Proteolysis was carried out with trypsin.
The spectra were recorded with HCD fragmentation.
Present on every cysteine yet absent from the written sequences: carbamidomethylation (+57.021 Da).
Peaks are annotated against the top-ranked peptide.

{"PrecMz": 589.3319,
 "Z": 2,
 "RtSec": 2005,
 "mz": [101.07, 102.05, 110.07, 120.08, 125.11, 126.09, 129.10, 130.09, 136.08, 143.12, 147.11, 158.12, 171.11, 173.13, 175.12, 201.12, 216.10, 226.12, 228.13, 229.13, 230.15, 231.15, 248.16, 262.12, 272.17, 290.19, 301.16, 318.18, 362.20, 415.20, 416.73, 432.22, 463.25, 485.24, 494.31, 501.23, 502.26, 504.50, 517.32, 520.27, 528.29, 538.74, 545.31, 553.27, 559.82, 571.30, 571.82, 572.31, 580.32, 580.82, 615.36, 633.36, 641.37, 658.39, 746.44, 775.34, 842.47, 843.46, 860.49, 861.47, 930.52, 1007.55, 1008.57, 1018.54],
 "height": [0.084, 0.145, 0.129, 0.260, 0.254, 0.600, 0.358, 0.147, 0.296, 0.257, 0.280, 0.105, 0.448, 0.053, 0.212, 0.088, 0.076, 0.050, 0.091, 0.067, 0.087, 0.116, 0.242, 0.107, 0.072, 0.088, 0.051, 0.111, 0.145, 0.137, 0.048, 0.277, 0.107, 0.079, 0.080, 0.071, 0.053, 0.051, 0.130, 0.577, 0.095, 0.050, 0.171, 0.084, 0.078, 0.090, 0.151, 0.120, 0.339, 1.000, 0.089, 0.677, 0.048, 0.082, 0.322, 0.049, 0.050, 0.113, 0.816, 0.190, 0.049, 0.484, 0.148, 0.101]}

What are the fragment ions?
147.11 is y1 +K, 248.16 is y2 +T, 362.20 is y3 +N, 463.25 is y4 +T, 520.27 is y5 +G, 633.36 is y6 +L, 746.44 is y7 +I, 860.49 is y8 +N, 1007.55 is y9 +F, 171.11 is b1 +[Acetyl]-K, 318.18 is b2 +F, 432.22 is b3 +N, 545.31 is b4 +I, 658.39 is b5 +L, 930.52 is b8 +GTN, 129.10 is y1-H2O, 130.09 is y1-NH3, 230.15 is y2-H2O, 502.26 is y5-H2O, 615.36 is y6-H2O, 842.47 is y8-H2O, 843.46 is y8-NH3, 301.16 is b2-NH3, 415.20 is b3-NH3, 528.29 is b4-NH3, 641.37 is b5-NH3, 143.12 is a1, 290.19 is a2, 517.32 is a4, 580.32 is precursor-H2O^2, 580.82 is precursor-NH3^2, 216.10 is int(TN), 228.13 is int(NI), 262.12 is int(FN), 120.08 is Imm-F

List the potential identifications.
1. [Acetyl]-KFNILGTNTK [0.99]